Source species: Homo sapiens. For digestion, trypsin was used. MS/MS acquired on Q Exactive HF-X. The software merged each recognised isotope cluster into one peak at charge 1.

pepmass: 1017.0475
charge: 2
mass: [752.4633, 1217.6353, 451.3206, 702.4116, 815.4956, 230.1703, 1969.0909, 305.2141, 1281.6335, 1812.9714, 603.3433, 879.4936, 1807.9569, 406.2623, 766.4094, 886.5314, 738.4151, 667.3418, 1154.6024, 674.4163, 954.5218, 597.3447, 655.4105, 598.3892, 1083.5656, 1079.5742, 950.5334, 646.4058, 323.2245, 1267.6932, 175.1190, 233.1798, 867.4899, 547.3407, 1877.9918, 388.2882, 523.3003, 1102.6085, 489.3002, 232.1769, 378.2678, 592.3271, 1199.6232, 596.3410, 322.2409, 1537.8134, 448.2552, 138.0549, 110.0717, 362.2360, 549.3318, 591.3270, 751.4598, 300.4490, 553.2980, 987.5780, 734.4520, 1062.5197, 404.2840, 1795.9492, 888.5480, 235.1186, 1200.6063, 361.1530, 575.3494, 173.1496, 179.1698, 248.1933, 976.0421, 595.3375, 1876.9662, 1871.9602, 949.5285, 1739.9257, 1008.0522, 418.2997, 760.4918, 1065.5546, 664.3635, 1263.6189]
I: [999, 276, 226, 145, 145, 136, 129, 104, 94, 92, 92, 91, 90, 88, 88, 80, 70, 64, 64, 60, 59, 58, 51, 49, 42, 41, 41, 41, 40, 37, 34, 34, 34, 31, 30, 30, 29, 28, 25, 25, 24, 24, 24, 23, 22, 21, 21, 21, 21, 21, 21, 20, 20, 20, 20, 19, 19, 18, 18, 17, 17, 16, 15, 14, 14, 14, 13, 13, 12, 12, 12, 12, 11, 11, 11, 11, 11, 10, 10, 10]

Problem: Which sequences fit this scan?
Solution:
#1 [TMTpro]-TM[Oxidation]NVLAESDPGFK[TMTpro] [confident]

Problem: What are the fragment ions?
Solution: [(305.2141, "intact tag"), (361.1530, "internal-M[Oxidation]NV"), (378.2678, "a1"), (406.2623, "b1"), (451.3206, "y1"), (489.3002, "b2-CH4SO"), (553.2980, "b2"), (598.3892, "y2"), (603.3433, "b3-CH4SO"), (655.4105, "y3"), (667.3418, "b3"), (702.4116, "b4-CH4SO"), (734.4520, "y4-H2O"), (738.4151, "a4"), (752.4633, "y4"), (766.4094, "b4"), (815.4956, "b5-CH4SO"), (867.4899, "y5"), (879.4936, "b5"), (886.5314, "b6-CH4SO"), (950.5334, "b6"), (954.5218, "y6"), (1008.0522, "p-H2O(2+)"), (1065.5546, "y7-H2O"), (1079.5742, "b7"), (1083.5656, "y7"), (1102.6085, "b8-CH4SO"), (1154.6024, "y8"), (1217.6353, "b9-CH4SO"), (1263.6189, "b9-H2O"), (1267.6932, "y9"), (1281.6335, "b9")]

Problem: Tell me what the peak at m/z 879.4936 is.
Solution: m/z 879.4936 is identified as b5, representing the first 5 residues (TMNVL), charge 1+.

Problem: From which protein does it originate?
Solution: Protein NOXP20 (FAM114A1, Q8IWE2), residues 238 to 250.

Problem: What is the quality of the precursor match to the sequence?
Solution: Against the calculated m/z of 1017.0471, the error is +0.4 ppm.

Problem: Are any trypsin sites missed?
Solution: Zero missed sites.